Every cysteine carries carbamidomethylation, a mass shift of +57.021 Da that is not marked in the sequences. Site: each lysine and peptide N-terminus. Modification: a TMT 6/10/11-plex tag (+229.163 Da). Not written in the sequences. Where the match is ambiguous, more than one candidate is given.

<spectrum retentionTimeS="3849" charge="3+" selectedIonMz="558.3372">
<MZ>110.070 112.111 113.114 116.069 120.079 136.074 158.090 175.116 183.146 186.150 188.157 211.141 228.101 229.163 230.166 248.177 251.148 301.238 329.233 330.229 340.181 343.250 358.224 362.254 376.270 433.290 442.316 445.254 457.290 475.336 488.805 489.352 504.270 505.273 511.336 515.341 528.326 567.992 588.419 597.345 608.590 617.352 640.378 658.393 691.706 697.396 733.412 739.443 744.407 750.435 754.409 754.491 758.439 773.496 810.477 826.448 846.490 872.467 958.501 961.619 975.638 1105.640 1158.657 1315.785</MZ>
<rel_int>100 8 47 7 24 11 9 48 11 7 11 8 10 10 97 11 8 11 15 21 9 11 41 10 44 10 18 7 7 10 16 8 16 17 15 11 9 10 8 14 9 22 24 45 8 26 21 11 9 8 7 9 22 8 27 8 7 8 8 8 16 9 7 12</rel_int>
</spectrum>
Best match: QPIELLSMKR
Posterior probability: 99%
Modifications: only the fixed ones
Mass error: -12.8 ppm
Share of listed intensity explained: 37%
Backbone bonds with an ion: 6 of 9
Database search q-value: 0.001
From protein: Pre-mRNA-splicing factor SPF27 (Bcas2, Q9D287)
Species: Mus musculus
Order taken from the database: P2-I3, S7-K9
Fragment matches: 175.12 (y1), 750.44 (y4), 488.81 (y6^2), 1105.64 (y7), 1315.79 (y9), 658.39 (y9^2), 358.22 (b1), 697.40 (b4), 810.48 (b5), 158.09 (y1-NH3), 515.34 (y2-NH3), 733.41 (y4-NH3), 846.49 (y5-NH3), 330.23 (a1), 340.18 (int. PIE), 230.17 (intact tag)

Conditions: The sample derives from Mus musculus. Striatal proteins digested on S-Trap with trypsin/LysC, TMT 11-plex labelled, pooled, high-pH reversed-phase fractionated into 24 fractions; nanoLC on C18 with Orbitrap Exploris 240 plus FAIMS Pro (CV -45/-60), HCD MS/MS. The sample: run type: fraction series; material: striatum; mixed conditions: vehicle + L-dopa and sitagliptin + L-dopa; fraction: fraction 01. Proteolysis was carried out with trypsin. Acquisition: HCD on Orbitrap Exploris 240.